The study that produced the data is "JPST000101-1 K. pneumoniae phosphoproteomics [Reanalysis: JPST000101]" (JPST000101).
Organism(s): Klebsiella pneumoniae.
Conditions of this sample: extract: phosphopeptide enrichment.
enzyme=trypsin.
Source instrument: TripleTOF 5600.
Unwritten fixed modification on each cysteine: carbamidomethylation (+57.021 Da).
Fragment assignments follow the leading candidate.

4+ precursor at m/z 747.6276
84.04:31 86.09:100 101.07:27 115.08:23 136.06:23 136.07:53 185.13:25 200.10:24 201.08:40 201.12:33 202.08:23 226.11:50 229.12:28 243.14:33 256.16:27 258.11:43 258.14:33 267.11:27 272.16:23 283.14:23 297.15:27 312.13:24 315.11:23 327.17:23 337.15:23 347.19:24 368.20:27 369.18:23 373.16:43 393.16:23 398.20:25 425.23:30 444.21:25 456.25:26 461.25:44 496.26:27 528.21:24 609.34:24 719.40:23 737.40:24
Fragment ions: 84.04 [imm. E-18]; 86.09 [imm. L/I]; 258.14 [y2-18]; 283.14 [b3]; 337.15 [b4-17]; 347.19 [y3]; 368.20 [int(PQAA)]; 444.21 [y4-17]; 609.34 [b7]; 737.40 [b8]
Putative peptide: GPQAALAQISGLDAASDVVAEAVNDYNAEK (0.60)